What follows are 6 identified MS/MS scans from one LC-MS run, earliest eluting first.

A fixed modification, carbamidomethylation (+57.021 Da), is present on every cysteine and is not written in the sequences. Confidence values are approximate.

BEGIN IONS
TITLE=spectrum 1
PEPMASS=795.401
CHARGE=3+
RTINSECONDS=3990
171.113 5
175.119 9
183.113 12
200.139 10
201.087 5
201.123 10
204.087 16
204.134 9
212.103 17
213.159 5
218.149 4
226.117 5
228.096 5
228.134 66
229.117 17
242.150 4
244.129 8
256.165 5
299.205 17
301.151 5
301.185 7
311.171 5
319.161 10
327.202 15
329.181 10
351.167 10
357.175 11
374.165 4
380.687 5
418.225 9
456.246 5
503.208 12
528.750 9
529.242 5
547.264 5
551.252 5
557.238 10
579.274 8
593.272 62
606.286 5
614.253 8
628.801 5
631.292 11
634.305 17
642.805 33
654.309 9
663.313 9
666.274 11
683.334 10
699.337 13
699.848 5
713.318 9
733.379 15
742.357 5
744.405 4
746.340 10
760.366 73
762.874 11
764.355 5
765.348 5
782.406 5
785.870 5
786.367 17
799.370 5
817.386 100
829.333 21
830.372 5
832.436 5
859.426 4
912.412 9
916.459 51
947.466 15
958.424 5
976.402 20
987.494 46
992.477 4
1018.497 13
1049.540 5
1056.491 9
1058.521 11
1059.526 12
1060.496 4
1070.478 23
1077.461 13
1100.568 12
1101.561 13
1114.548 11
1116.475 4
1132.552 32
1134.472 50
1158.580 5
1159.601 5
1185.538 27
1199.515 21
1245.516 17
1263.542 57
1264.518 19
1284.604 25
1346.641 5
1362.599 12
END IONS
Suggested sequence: SSAQEKPQEAEVIAVGPGGMVDGK
Est. probability: 0.99
Molecular formula: C100H166N28O37S; Explained intensity: 45%; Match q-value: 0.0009
Peak labels: 204.134 y2, 212.103 internal GPG, 228.096 b3-H2O, 228.134 internal AVG, 301.151 y3-H2O, 311.171 internal VGPG, 319.161 y3, 374.165 b4, 380.687 y8++, 418.225 y4, 503.208 b5, 528.750 b10++, 557.238 internal PGGMVD, 593.272 b11++, 606.286 y6, 642.805 b12++, 654.309 internal PQEAEV, 663.313 y7, 699.337 b13++, 742.357 y8-H2O, 760.366 y8, 799.370 y9-H2O, 817.386 y9, 916.459 y10, 987.494 y11, 1056.491 b10, 1100.568 y12, 1185.538 b11, 1284.604 b12

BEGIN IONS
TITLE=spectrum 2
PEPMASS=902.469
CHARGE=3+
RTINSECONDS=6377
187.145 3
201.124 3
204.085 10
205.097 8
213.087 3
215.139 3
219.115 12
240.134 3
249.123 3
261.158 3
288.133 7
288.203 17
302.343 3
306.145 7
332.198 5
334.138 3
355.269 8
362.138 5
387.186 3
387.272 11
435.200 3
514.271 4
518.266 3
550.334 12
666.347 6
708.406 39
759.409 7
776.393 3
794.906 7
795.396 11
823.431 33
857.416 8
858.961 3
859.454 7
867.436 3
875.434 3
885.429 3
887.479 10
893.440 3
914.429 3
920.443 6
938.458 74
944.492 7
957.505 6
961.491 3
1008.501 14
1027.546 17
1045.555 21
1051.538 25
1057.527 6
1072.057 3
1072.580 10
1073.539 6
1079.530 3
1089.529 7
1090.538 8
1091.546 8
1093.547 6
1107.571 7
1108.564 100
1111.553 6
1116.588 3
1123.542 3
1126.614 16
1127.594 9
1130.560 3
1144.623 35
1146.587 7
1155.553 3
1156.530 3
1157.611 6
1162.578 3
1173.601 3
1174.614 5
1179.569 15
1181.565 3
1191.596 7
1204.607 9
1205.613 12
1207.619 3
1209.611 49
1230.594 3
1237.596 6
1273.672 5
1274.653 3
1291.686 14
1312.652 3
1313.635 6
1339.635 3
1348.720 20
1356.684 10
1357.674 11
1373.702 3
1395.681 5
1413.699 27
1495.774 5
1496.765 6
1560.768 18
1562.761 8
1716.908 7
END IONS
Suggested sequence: KILSTNTEGTVFGFTGLDDGTYVLR picked at isotope +1
Est. probability: 0.99
Molecular formula: C121H190N30O40; Explained intensity: 68%; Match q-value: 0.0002
Peak labels: 201.124 internal LS, 205.097 internal FG, 249.123 internal FT, 288.133 internal GFT-H2O, 288.203 y2, 306.145 internal GFT, 355.269 b3, 387.186 internal EGTV, 387.272 y3, 514.271 b10-H2O++, 550.334 y4, 666.347 b13-NH3++, 708.406 y6, 823.431 y7, 887.479 b8, 920.443 y8-H2O, 938.458 y8, 944.492 b9, 1027.546 b10-H2O, 1045.555 b10, 1051.538 y9, 1090.538 y10-H2O, 1091.546 y10-NH3, 1108.564 y10, 1123.542 y21-NH3++, 1126.614 b11-H2O, 1127.594 b11-NH3, 1144.623 b11, 1191.596 y11-H2O, 1209.611 y11, 1273.672 b12-H2O, 1274.653 b12-NH3, 1291.686 b12, 1339.635 y12-NH3, 1348.720 b13, 1356.684 y12, 1395.681 y13-H2O, 1413.699 y13, 1495.774 b14, 1496.765 b14 isotope, 1560.768 y14

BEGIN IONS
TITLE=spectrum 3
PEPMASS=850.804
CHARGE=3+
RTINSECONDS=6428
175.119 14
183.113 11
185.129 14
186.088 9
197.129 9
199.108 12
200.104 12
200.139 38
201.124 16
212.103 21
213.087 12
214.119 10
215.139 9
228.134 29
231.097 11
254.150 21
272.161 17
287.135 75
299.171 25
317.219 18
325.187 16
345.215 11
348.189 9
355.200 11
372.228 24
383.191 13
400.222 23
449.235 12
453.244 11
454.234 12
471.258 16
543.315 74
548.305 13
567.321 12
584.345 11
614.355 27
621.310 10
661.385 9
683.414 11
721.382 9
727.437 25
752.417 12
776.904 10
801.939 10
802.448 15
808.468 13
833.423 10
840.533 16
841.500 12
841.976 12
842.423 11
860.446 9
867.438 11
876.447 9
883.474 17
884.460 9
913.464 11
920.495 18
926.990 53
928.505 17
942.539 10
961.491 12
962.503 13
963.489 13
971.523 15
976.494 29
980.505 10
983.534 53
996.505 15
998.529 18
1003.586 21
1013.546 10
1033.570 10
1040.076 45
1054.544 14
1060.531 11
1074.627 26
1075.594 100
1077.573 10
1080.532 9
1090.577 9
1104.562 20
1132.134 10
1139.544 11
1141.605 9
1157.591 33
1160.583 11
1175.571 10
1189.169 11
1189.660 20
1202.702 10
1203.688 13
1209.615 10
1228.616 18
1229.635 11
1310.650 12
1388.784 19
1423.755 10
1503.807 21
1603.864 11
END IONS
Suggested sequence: TANIALISYVDGEKAYILAPEGLK picked at isotope +1
Est. probability: 0.99
Molecular formula: C117H189N27O36; Explained intensity: 54%; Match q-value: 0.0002
Peak labels: 183.113 internal IS-H2O, 185.129 internal IA, 186.088 internal AN, 200.139 internal KA, 201.124 internal IS, 228.134 internal NI, 272.161 y5++, 287.135 b3, 299.171 y6-NH3++, 317.219 y3, 372.228 a4, 383.191 b4-NH3, 400.222 b4, 453.244 b5-H2O, 454.234 b5-NH3, 471.258 b5, 543.315 y5, 567.321 b6-NH3, 584.345 b6, 614.355 y6, 727.437 y7, 752.417 y14++, 801.939 y15++, 840.533 y8, 883.474 y16++, 926.990 y17++, 983.534 y18++, 1003.586 y9, 1040.076 y19++, 1074.627 y10, 1075.594 y20++, 1132.134 y21++, 1189.169 y22++, 1189.660 y22++ isotope, 1202.702 y11, 1388.784 y13, 1503.807 y14

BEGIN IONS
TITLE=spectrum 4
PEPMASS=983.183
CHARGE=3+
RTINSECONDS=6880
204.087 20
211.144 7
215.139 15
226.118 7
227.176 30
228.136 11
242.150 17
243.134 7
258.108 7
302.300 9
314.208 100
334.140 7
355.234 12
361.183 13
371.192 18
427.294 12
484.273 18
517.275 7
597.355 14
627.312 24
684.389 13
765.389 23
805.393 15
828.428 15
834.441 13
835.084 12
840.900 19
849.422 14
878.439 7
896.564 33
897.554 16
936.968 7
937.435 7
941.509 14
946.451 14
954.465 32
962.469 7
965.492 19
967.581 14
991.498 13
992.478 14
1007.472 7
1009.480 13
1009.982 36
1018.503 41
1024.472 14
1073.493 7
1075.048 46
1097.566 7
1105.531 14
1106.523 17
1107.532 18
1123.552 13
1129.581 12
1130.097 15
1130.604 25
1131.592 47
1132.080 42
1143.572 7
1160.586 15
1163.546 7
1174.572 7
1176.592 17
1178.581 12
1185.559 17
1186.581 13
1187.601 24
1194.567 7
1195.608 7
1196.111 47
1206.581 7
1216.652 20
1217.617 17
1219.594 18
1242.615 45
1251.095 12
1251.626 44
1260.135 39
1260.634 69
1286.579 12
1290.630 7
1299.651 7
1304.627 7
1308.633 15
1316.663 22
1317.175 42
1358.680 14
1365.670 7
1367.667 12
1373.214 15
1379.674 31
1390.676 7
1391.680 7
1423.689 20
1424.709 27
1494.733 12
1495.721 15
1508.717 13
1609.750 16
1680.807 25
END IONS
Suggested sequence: TVLIQELIQNIATEHGGYSIFTGVGER picked at isotope +2
Est. probability: 0.99
Molecular formula: C131H209N35O42; Explained intensity: 54%; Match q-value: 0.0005
Peak labels: 215.139 internal EL-CO, 227.176 internal LI, 228.136 internal NI, 242.150 internal IQ, 243.134 internal EL, 258.108 internal QE, 314.208 b3, 355.234 internal LIQ, 361.183 y3, 371.192 internal IQE, 427.294 b4, 517.275 y5, 684.389 b6, 765.389 y7, 805.393 y15++, 840.900 y16++, 954.465 y18++, 965.492 y9, 1009.480 y19-H2O++, 1009.982 y19-NH3++, 1018.503 y19++, 1075.048 y20++, 1131.592 y21++, 1187.601 y22-NH3++, 1196.111 y22++, 1242.615 y12, 1251.626 y23-NH3++, 1260.135 y23++, 1260.634 y23++ isotope, 1316.663 y24++, 1317.175 y24++ isotope, 1373.214 y25++, 1379.674 y13, 1508.717 y14, 1609.750 y15, 1680.807 y16

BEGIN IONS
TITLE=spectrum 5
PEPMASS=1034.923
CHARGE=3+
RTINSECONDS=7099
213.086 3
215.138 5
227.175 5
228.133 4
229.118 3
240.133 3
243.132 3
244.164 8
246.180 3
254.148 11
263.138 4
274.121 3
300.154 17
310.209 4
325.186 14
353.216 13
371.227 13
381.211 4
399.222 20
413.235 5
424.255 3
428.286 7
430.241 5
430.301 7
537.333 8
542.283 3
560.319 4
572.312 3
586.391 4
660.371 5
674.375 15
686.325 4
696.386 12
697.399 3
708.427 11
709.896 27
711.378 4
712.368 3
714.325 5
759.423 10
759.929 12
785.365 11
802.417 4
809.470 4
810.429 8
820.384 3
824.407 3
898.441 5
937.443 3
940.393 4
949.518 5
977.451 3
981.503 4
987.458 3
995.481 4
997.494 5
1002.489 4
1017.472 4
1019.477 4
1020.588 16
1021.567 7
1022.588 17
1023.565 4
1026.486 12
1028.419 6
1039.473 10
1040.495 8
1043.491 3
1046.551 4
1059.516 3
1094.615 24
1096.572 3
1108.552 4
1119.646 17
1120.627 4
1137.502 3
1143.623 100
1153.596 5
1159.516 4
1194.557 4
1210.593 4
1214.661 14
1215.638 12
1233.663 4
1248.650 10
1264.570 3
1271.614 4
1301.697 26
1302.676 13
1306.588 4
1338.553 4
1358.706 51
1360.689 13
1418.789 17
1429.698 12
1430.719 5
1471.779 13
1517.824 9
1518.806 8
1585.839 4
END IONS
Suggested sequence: ELGVPLVTGDIPGVAVILGSAPTTEEGVALVK picked at isotope +1
Est. probability: 0.90
Molecular formula: C140H237N33O45; Explained intensity: 44%
Peak labels: 215.138 a2, 228.133 internal GVA, 243.132 b2, 246.180 y2, 254.148 internal GVP, 300.154 b3, 310.209 internal VPL, 325.186 internal PGVA, 371.227 a4, 381.211 b4-H2O, 399.222 b4, 424.255 internal PGVAV, 430.301 y4, 572.312 y11++, 586.391 y6, 708.427 b7, 809.470 b8, 1094.615 b11, 1143.623 y11, 1214.661 y12, 1301.697 y13, 1358.706 y14, 1418.789 b15, 1471.779 y15

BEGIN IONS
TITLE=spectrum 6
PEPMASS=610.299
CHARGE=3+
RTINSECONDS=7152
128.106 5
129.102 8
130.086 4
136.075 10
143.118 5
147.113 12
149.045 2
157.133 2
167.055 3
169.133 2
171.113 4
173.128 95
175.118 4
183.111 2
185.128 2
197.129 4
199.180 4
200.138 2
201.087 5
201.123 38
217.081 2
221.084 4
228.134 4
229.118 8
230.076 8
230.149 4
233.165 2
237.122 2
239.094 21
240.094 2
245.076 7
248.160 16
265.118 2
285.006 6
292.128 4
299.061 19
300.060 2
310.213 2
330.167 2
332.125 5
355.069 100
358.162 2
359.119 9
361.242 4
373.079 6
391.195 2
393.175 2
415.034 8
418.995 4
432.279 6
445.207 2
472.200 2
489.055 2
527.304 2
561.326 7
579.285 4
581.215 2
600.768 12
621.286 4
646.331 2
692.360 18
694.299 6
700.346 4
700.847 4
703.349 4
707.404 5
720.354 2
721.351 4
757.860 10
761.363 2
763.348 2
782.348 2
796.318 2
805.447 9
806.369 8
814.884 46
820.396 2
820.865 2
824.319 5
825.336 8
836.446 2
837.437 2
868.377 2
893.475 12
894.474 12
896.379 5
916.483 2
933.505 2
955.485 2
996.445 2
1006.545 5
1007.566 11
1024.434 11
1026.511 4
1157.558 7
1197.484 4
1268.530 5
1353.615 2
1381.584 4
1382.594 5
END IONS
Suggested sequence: SINDEIMAQIMEAITK with a sodium ion in place of a proton (+21.982 Da) (unlocalised)
Est. probability: 0.90
Peak labels: 129.102 y1-H2O, 130.086 y1-NH3, 147.113 y1, 157.133 internal AI-CO, 173.128 a2, 183.111 b2-H2O, 185.128 internal AI, 200.138 internal IN-CO, 201.087 internal EA, 201.123 b2, 228.134 internal IN, 230.076 internal ND, 230.149 y2-H2O, 248.160 y2, 332.125 internal MEA, 361.242 y3, 432.279 y4, 445.207 internal IMEA, 561.326 y5, 581.215 b5, 692.360 y6, 694.299 b6, 700.346 y12++, 700.847 y12++ isotope, 757.860 y13++, 805.447 y7, 806.369 y14-NH3++, 814.884 y14++, 825.336 b7, 868.377 a8, 896.379 b8, 916.483 y8-NH3, 933.505 y8, 996.445 a9, 1024.434 b9

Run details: enzyme=trypsin.